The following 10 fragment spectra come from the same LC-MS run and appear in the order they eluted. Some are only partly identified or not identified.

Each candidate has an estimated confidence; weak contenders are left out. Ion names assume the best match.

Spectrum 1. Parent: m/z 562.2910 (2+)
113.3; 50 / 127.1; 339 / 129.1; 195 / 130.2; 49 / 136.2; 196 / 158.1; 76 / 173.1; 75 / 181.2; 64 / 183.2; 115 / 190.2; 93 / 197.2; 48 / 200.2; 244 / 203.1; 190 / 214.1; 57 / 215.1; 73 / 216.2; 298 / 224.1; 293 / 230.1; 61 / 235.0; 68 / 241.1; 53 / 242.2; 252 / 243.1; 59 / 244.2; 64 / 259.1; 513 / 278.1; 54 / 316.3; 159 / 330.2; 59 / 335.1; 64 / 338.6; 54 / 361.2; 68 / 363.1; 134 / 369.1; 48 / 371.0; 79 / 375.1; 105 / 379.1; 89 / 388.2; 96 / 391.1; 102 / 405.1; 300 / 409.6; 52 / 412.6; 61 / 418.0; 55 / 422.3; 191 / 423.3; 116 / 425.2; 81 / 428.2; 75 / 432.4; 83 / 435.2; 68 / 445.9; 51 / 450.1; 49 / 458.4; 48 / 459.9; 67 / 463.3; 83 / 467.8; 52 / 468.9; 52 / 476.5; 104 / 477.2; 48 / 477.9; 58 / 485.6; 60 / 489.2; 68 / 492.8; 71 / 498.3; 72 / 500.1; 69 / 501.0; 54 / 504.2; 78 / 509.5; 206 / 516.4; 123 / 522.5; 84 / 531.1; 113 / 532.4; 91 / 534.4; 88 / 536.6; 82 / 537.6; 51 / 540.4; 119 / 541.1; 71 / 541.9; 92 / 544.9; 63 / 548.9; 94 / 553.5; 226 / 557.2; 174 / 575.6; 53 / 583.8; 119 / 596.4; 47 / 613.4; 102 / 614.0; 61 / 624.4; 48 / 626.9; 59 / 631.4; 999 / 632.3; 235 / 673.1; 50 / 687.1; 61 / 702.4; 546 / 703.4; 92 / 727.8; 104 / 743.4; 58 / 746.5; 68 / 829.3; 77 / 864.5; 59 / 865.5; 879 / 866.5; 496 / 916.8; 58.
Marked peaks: y5 at 463.3, y6 +A at 534.4, y7 +P at 631.4, y7^2+ at 316.3, y8 +A at 702.4, y9 +Y at 865.5, b2 +(+43.01)-SK at 259.1, b3 +Y at 422.3, y1-H2O at 129.1, y2-H2O at 200.2, y7-H2O at 613.4, b2-H2O at 241.1, b2-NH3 at 242.2, parent-H2O^2+ at 553.5, immonium Y at 136.2, y7 isotope at 632.3, y8 isotope at 703.4, y9 isotope at 866.5
Candidate peptides:
1. (+43.01)-SKYAPASGTAK: toss-up
2. SK(+43.01)YAPASGTAK: long shot
Same sequence; the site is what is uncertain.

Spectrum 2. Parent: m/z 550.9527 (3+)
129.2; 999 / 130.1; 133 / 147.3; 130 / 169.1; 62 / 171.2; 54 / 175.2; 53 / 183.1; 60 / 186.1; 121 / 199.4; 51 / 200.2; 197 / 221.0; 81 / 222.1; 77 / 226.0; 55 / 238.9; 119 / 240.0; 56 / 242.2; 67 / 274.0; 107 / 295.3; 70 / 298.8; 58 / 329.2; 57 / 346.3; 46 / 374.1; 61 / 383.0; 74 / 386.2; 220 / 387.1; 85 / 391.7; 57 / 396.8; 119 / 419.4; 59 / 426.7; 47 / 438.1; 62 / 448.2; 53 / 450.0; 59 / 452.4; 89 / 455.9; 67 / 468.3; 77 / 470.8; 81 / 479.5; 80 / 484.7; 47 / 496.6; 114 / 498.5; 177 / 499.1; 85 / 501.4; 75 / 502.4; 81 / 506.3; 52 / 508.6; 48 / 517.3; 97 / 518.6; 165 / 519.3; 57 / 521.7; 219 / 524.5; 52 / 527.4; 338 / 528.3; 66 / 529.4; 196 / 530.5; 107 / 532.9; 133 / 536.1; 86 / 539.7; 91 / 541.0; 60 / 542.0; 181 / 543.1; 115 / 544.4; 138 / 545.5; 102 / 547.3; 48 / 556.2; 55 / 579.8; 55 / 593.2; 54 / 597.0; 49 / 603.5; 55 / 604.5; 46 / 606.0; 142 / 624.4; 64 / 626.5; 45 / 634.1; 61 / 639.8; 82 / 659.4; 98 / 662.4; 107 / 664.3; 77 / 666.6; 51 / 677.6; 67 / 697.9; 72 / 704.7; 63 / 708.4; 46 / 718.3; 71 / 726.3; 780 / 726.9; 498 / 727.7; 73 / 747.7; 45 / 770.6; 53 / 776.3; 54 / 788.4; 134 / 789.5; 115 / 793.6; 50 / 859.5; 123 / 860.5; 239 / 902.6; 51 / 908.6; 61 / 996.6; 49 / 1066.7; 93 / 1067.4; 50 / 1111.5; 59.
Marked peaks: y1 +K at 147.3, y6 at 544.4, y7 +N(+0.98) at 659.4, y8 +E at 788.4, y9 +A at 859.5, y10 +H at 996.6, y10^2+ at 499.1, y11 +D at 1111.5, y12^2+ +V at 606.0, y13^2+ +L at 662.4, y14^2+ +A at 697.9, y15^2+ +G at 726.3, y16^3+ +K at 527.4, b2 +AK at 200.2, b8^2+ at 396.8, b16^3+ at 502.4, y1-H2O or b3^2+ at 129.2
Candidate peptides:
1. AKGALVDHAEN(+0.98)GTPAAK: near certain

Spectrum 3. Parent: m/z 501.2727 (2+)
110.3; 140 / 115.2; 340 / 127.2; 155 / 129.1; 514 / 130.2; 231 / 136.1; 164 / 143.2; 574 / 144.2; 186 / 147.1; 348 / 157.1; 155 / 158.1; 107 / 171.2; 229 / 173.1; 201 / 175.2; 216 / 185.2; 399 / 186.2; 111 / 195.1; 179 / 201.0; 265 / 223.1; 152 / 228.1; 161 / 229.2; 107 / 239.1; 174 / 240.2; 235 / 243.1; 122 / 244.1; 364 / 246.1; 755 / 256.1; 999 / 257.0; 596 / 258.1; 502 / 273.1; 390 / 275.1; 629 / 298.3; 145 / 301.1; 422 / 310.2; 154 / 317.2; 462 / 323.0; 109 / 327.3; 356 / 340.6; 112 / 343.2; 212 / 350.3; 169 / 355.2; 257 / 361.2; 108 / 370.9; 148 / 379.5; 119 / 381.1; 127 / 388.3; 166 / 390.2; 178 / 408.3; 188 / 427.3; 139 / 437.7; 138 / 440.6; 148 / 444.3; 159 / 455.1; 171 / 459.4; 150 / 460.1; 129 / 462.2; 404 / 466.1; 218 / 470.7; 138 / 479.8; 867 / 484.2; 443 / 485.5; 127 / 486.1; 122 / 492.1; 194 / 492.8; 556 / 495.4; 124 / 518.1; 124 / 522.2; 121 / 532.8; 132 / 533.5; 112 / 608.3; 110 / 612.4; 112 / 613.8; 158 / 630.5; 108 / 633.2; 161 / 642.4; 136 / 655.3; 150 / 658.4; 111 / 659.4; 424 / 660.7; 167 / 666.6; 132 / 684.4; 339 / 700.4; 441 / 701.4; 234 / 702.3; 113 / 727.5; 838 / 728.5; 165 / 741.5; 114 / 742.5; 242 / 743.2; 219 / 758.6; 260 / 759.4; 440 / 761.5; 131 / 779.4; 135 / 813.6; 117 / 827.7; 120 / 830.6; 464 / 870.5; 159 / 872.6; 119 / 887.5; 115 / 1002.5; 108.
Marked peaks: y1 +K at 147.1, y2 +Q at 275.1, y3 +D at 390.2, y5 +IR at 659.4, y6 +V at 758.6, y7 +E at 887.5, b1 +(+43.01)-A at 115.2, b2 +E at 244.1, b3 +V at 343.2, b5 +IR at 612.4, b6 +D at 727.5, y1-H2O at 129.1, b6 isotope at 728.5
Candidate peptides:
1. (+43.01)-AEVIRDQK: very likely

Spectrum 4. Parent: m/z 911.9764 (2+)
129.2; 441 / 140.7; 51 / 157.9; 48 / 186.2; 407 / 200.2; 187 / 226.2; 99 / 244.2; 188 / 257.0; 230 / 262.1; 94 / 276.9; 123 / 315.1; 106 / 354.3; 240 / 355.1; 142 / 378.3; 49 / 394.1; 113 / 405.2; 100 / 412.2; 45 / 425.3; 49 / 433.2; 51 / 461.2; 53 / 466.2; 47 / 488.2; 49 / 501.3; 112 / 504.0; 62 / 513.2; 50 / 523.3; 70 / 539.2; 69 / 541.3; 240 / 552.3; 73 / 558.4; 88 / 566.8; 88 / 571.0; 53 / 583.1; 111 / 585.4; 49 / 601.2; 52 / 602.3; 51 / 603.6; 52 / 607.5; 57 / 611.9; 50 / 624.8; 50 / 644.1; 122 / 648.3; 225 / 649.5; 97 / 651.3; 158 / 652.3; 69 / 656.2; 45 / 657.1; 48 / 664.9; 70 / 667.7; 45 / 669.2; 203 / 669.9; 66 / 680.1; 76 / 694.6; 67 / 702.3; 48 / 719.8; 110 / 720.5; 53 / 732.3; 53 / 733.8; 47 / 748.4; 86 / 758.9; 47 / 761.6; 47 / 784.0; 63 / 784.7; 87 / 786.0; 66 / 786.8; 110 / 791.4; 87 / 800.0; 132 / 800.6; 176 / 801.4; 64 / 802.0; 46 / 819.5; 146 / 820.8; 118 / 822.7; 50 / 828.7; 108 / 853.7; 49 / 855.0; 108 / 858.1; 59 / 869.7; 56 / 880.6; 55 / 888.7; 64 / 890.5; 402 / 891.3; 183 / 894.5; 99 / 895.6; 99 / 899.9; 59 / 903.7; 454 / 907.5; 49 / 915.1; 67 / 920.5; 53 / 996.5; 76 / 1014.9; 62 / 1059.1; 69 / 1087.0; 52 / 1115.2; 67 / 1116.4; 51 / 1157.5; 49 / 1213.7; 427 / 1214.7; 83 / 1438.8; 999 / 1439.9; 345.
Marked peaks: y11^2+ at 523.3, y13 +PA at 1213.7, y13^2+ at 607.5, y16 +PGA at 1438.8, y16^2+ at 719.8, y17^2+ +K at 784.0, y18^2+ +A at 819.5, y19^2+ +A at 855.0, b2 +(+43.01)-AA at 186.2, b3 +A at 257.0, b6 +KPG at 539.2, b9-NH3 at 761.6, y13 isotope at 1214.7, y16 isotope at 1439.9
Candidate peptides:
1. (+43.01)-AAAKPGAPASATPAASPSTR: likely

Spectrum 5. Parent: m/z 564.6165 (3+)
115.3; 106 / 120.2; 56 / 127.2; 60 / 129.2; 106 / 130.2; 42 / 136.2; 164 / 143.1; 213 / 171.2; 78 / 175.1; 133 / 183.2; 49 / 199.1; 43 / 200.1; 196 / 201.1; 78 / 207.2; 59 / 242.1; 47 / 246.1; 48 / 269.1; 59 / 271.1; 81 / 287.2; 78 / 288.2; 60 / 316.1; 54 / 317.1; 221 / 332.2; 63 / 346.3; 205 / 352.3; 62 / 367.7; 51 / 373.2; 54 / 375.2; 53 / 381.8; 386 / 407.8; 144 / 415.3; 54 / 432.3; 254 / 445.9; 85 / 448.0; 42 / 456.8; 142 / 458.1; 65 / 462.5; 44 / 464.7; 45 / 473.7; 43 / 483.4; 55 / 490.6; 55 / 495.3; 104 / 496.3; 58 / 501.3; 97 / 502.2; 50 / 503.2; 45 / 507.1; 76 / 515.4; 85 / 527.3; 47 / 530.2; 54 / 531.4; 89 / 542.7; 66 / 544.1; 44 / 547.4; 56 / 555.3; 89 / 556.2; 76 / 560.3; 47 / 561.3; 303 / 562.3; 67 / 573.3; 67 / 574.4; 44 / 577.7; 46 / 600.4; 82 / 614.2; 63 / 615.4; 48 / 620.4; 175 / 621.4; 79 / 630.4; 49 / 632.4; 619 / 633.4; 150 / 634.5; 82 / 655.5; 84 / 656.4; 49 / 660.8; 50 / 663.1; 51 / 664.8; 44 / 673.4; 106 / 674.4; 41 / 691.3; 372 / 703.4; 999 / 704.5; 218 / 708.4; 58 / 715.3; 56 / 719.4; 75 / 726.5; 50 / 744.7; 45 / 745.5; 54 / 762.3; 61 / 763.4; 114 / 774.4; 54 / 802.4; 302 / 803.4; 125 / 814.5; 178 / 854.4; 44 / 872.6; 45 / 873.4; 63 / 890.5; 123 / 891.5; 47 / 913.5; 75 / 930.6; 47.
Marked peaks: y1 +R at 175.1, y2 +A at 246.1, y3 +A at 317.1, y4 +D at 432.3, y5 +E at 561.3, y6 +A at 632.4, y7 +A at 703.4, y8 +V at 802.4, y9 +Q at 930.6, y10^2+ +A at 501.3, b5 at 620.4, b6 +A at 691.3, b6^2+ at 346.3, b7 +A at 762.3, b7^2+ at 381.8, b8 +Q at 890.5, b8^2+ at 445.9, b9^2+ +V at 495.3, y9-H2O^2+ at 456.8, b2-NH3 at 242.1, b6-H2O at 673.4, a3 at 332.2, immonium Y at 136.2, y5 isotope at 562.3, b5 isotope at 621.4, y6 isotope at 633.4, y7 isotope at 704.5, y8 isotope at 803.4, b8 isotope at 891.5
Candidate peptides:
1. (+43.01)-KSTPYAAQVAAEDAAR: likely

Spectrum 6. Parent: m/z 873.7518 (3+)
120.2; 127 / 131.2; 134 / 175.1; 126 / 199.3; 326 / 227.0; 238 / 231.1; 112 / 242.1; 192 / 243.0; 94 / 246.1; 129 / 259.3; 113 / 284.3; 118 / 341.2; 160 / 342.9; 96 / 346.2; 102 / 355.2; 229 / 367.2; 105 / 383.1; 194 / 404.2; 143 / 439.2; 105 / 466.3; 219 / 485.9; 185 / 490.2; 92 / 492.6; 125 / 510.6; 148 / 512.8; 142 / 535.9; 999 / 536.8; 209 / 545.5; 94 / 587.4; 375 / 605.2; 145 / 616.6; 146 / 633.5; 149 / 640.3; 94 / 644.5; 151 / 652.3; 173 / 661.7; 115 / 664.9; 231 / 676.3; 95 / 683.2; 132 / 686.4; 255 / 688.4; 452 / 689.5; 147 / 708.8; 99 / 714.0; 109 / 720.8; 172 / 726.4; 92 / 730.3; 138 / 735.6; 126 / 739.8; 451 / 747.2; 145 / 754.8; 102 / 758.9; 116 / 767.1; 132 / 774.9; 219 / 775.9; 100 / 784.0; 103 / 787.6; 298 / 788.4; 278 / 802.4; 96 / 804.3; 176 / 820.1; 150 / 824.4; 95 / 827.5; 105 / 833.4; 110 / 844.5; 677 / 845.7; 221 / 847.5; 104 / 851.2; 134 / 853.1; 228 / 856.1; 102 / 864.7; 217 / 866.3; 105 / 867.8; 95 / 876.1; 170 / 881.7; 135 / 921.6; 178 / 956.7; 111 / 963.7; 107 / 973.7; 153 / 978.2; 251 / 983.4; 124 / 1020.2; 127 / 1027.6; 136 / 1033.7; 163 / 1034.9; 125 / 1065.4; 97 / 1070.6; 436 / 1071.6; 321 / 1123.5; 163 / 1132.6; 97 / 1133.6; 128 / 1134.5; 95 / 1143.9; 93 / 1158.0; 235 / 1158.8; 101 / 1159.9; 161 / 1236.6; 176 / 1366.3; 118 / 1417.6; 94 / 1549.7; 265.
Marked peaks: y1 +R at 175.1, y4 +DEA at 490.2, y5 +P at 587.4, y6 +T at 688.4, y7 +V at 787.6, y8 +G at 844.5, y10 +PE at 1070.6, y10^2+ at 535.9, b10 at 1132.6, b13^2+ +TED at 739.8, b14^2+ +A at 774.9, y8-NH3 at 827.5, parent-H2O^3+ at 867.8, y6 isotope at 689.5, y8 isotope at 845.7, y10 isotope at 1071.6
Candidate peptides:
1. LQASGYHYLVTEDAPEGVTPDEAR selected as M+1: near certain

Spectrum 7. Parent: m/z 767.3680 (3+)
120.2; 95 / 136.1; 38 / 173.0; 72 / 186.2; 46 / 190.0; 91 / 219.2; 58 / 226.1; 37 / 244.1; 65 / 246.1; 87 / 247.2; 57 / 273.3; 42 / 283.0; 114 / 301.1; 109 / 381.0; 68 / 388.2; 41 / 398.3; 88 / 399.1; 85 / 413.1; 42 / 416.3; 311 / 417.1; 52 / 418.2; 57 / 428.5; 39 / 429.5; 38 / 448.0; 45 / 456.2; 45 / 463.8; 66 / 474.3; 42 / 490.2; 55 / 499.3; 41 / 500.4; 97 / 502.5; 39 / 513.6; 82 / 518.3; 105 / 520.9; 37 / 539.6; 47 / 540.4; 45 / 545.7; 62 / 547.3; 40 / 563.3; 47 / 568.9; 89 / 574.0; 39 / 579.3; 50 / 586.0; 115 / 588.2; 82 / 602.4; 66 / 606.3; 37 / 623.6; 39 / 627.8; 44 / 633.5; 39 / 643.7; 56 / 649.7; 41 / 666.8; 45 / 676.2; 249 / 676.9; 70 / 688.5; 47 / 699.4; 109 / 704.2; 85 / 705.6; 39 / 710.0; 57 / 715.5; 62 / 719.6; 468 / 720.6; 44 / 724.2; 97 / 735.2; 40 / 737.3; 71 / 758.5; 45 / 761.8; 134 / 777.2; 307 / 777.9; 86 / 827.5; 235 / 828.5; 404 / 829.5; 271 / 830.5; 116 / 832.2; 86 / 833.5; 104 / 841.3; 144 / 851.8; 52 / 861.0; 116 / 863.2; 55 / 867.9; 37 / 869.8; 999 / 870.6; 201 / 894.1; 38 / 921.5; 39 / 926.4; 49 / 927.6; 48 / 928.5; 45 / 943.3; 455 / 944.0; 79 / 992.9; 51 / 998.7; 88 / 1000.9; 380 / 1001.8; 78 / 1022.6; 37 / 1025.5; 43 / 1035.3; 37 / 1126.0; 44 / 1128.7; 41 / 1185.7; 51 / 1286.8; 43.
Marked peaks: y3 +LQR at 416.3, y5 +AD at 602.4, y6 +P at 699.4, y8 +AR at 926.4, y9 +V at 1025.5, y9^2+ at 513.6, y12^2+ +PLD at 676.2, y13^2+ +S at 719.6, y14^2+ +D at 777.2, y16^2+ +GQ at 869.8, y18^2+ +DF at 1000.9, b2 +N(+0.98)G at 173.0, b3 +Q at 301.1, b5 +DF at 563.3, b8 +GQD at 863.2, y15-H2O^2+ at 832.2, b3-H2O at 283.0, y3-H2O or b4-H2O at 398.3, y15^2+ or b16-H2O^2+ at 841.3, y17^2+ or b18^2+ at 943.3, immonium F at 120.2, y3 isotope at 417.1
Candidate peptides:
1. N(+0.98)GQDFGQDSPLDVARPADLQR: very likely

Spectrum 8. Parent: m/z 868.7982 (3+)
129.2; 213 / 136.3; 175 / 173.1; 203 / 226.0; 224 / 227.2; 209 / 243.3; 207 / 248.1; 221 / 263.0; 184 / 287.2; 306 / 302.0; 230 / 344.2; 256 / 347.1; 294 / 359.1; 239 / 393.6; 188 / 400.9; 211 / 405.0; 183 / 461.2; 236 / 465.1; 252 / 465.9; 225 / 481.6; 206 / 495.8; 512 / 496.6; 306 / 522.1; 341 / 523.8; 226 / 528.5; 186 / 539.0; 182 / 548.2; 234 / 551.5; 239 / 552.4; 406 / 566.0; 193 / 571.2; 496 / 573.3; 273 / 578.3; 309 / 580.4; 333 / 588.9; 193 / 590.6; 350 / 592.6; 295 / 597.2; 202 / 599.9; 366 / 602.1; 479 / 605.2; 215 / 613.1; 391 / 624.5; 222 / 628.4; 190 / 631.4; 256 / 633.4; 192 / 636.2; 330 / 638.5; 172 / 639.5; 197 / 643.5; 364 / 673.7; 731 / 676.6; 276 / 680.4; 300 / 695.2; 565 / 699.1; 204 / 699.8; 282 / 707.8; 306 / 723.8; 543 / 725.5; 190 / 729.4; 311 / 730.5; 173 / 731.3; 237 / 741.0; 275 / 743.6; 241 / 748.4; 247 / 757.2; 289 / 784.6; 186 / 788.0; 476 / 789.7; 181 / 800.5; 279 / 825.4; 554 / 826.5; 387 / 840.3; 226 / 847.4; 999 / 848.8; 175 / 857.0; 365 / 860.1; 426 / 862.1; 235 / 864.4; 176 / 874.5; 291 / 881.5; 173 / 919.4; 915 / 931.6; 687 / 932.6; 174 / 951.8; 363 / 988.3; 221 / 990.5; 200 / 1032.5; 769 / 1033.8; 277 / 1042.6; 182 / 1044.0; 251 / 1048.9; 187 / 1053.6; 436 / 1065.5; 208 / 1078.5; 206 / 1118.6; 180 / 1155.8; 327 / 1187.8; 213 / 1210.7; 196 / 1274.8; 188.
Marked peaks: y3 +TAR at 347.1, y4 +N at 461.2, y6 +AV at 631.4, y8 +QD at 874.5, y9 +G at 931.6, y10 +T at 1032.5, y11^2+ +L at 573.3, y17^2+ at 864.4, b3 +(+43.01)-AAT at 287.2, b9 at 990.5, b9^2+ at 495.8, b10^2+ +L at 552.4, b11^2+ +V at 602.1, b13^2+ +AD at 695.2, y9 isotope at 932.6
Candidate peptides:
1. (+43.01)-AATKPHEVLLVADALTGQDAVNTAR: long shot

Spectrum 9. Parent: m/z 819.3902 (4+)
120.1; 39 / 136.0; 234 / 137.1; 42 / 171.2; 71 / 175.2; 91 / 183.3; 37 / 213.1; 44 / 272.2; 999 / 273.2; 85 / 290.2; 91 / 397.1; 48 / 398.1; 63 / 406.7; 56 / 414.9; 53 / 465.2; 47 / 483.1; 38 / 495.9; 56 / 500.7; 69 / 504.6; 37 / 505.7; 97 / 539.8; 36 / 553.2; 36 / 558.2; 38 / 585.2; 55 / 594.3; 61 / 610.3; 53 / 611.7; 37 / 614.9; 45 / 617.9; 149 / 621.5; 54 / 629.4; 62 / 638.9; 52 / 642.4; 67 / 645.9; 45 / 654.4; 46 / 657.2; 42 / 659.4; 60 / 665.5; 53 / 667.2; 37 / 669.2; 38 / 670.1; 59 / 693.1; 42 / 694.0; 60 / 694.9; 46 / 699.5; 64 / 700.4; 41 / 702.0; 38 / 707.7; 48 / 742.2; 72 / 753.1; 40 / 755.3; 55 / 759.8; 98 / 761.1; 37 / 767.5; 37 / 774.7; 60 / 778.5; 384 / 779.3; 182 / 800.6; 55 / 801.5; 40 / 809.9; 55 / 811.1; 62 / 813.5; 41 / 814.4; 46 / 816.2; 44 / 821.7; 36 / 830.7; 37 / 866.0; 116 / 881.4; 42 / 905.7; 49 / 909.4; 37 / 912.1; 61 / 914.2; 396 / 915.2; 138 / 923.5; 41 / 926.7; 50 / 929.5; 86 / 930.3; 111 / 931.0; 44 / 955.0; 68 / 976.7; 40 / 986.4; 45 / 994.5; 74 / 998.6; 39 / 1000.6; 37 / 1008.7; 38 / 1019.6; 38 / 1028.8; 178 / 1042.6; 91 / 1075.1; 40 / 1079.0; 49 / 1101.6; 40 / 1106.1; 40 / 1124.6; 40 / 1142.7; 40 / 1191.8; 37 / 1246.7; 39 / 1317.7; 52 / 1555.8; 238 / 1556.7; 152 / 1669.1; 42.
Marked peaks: y1 +R at 175.2, y2 +P at 272.2, y12^2+ at 759.8, y15^2+ +PPD at 914.2, y18^2+ +GSL at 1042.6, b7 at 800.6, b8 +E at 929.5, b10 +VY at 1191.8, b12-H2O at 1317.7, immonium Y at 136.0
Candidate peptides:
1. FLHVSTDEVYGSLPPDAFFTEESRYDPR: very likely

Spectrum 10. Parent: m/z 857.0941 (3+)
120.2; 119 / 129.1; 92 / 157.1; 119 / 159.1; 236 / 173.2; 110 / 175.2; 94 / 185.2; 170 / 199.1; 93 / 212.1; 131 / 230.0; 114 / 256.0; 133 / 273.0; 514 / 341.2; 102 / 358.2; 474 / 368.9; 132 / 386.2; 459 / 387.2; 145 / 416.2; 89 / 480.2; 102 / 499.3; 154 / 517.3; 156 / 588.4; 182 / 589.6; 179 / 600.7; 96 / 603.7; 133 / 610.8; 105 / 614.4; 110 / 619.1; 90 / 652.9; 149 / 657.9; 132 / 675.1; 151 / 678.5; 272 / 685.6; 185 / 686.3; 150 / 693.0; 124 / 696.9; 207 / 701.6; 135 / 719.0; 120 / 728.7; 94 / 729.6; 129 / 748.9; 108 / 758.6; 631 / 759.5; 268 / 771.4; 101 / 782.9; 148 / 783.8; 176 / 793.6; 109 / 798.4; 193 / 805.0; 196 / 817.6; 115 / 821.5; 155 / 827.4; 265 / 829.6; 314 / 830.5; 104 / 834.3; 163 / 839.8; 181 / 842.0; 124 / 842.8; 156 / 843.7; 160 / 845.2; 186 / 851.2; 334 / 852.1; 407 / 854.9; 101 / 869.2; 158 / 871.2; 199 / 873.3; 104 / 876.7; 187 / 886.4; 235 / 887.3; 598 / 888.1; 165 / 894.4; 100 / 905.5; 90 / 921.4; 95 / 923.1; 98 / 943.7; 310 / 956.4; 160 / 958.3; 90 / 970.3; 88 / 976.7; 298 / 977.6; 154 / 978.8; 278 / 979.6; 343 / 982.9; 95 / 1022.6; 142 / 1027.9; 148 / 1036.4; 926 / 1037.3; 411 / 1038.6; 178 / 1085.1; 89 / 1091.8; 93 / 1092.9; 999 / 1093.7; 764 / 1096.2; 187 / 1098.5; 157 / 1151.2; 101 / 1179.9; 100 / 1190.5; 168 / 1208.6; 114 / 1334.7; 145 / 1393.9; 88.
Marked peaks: y1 +R at 175.2, y4 +VAA at 416.2, y5 +T at 517.3, y6 +A at 588.4, y7 +L at 701.6, y8 +G at 758.6, y9 +A at 829.6, y10 +F at 976.7, y11 +D at 1091.8, y13 +DK at 1334.7, y18^2+ at 886.4, y20^2+ +AI at 978.8, y21^2+ +D at 1036.4, y22^2+ +L at 1092.9, b1 +(+43.01)-D at 159.1, b2 +N at 273.0, b3 +L at 386.2, b4 +L at 499.3, b5 +D at 614.4, b7 +AI at 798.4, b16^2+ at 871.2, y1-H2O at 157.1, a3 at 358.2, immonium F at 120.2, b3 isotope at 387.2, y8 isotope at 759.5, y9 isotope at 830.5, y10 isotope at 977.6
Candidate peptides:
1. (+43.01)-DNLLDAIAHGDGDKDFAGLATVAAR: very likely

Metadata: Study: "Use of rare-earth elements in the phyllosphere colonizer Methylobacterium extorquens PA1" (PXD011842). The biological source of the sample is Methylorubrum extorquens PA1. The enzyme used for digestion was trypsin. Spectra were recorded on Orbitrap Fusion using HCD fragmentation. Low-resolution MS/MS; allow 0.5 m/z on fragment masses.